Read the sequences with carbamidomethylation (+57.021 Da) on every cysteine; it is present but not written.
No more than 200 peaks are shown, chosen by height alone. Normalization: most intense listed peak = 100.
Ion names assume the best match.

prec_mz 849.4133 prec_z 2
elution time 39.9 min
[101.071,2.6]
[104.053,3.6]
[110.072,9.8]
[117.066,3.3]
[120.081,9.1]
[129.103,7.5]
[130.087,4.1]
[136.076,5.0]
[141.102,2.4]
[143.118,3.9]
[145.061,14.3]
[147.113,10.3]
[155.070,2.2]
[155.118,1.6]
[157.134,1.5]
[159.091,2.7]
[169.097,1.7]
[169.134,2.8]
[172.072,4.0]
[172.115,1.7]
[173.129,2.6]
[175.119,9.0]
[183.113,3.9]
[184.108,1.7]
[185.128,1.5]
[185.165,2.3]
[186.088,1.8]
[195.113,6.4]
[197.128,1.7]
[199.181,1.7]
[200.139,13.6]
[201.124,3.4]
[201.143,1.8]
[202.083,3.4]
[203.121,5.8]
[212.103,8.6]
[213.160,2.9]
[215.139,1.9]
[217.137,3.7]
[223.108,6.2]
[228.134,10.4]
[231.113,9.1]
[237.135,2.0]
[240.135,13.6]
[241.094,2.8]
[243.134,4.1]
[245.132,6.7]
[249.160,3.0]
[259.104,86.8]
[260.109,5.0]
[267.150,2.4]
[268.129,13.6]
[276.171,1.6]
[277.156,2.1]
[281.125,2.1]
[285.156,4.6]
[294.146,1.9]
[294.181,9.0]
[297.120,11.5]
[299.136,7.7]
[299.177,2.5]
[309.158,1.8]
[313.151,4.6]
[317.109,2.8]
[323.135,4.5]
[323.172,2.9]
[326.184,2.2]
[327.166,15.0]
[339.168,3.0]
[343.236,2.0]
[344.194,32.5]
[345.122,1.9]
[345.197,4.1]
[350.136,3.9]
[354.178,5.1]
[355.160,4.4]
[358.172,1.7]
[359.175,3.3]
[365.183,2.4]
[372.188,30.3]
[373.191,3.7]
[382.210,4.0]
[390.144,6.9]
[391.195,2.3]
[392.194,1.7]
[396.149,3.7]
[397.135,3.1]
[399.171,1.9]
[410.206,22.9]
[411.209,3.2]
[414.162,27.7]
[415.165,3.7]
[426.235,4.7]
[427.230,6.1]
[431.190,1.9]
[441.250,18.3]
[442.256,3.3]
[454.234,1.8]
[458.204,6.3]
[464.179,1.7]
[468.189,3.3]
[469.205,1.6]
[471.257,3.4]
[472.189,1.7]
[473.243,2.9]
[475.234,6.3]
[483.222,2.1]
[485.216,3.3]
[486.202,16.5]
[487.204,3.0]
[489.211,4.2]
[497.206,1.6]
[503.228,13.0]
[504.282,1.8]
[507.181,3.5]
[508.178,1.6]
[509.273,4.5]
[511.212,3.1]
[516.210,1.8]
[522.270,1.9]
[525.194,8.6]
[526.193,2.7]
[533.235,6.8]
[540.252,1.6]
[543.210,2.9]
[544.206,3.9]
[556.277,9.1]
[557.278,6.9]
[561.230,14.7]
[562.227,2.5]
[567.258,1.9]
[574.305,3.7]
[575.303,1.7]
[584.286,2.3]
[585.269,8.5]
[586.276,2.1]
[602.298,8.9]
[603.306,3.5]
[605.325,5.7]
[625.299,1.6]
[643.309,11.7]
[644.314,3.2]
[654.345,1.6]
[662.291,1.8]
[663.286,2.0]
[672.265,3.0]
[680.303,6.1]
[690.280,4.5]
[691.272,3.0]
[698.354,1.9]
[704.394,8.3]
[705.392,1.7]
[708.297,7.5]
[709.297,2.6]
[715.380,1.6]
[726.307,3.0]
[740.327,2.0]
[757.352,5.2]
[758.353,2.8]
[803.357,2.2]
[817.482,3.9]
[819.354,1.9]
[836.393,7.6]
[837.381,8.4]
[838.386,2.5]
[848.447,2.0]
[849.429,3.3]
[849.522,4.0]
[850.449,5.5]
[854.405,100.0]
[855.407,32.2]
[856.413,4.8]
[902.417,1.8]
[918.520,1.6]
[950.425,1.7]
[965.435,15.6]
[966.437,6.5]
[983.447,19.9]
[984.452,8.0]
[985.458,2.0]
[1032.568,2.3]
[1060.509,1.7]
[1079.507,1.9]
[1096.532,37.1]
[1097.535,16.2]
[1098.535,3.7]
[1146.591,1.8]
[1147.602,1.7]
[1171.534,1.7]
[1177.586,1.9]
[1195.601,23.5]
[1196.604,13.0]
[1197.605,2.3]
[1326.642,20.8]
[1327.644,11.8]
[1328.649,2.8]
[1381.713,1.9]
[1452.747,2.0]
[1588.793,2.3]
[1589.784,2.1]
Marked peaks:
104.053 → Imm-M
117.066 → a2
120.081 → Imm-F
129.103 → y1-18
130.087 → y1-17
145.061 → b2
147.113 → y1
172.072 → int. GN
184.108 → int. PN-28
185.165 → int. VL-28
200.139 → int. NI-28
201.143 → int. NI-28 iso1
202.083 → int. NS
212.103 → int. PN
213.160 → int. VL
215.139 → int. LE-28
217.137 → int. IM-28
228.134 → int. NI
241.094 → b3-18
243.134 → int. LE
245.132 → int. IM
259.104 → b3
260.109 → b3 iso1
276.171 → y2-18
277.156 → y2-17
281.125 → int. PNS-18
285.156 → int. GNI
294.181 → y2
299.136 → int. PNS
317.109 → int. NSD
344.194 → a4
345.197 → a4 iso1
350.136 → int. SDF
354.178 → b4-18
355.160 → b4-17
359.175 → int. NIM
372.188 → b4
373.191 → b4 iso1
414.162 → int. PNSD
415.165 → int. PNSD iso1
441.250 → y3
442.256 → y3 iso1
464.179 → int. NSDF
473.243 → int. MVLE
475.234 → a5
483.222 → y8-18^2
485.216 → b5-18
486.202 → b5-17
487.204 → b5-17 iso1
497.206 → int. SDFF
503.228 → b5
540.252 → y9-17^2
556.277 → y4
557.278 → y4 iso1
561.230 → int. PNSDF
574.305 → a6
575.303 → a6 iso1
584.286 → b6-18
585.269 → b6-17
586.276 → b6-17 iso1
602.298 → b6
603.306 → b6 iso1
625.299 → y5-18
643.309 → y5
644.314 → y5 iso1
698.354 → b7-17
708.297 → int. PNSDFF
709.297 → int. PNSDFF iso1
715.380 → b7
740.327 → y6-17
757.352 → y6
758.353 → y6 iso1
836.393 → y7-18
837.381 → y7-17
838.386 → y7-17 iso1
854.405 → y7
855.407 → y7 iso1
856.413 → y7 iso2
965.435 → y8-18
966.437 → y8-18 iso1
983.447 → y8
984.452 → y8 iso1
985.458 → y8 iso2
1079.507 → y9-17
1096.532 → y9
1097.535 → y9 iso1
1098.535 → y9 iso2
1177.586 → y10-18
1195.601 → y10
1196.604 → y10 iso1
1197.605 → y10 iso2
1326.642 → y11
1327.644 → y11 iso1
1328.649 → y11 iso2
Sequence: SGNIMVLEPNSDFFK (99%)
Modifications: none
Calculated mass: 1696.8131 Da
Matched intensity: 69%
Cleavages seen: 13 of 14
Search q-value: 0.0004
Precursor neutral mass: 1696.812 Da

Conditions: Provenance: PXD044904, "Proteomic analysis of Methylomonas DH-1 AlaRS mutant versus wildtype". In terms of species, the sample is from Methylomonas sp. Sample conditions: strain: DH-1; material: cells; medium: nitrate mineral salts medium with 20% methane. The enzyme used for digestion was trypsin. Mass spectrometer: Q Exactive Plus. Fragmentation method: HCD.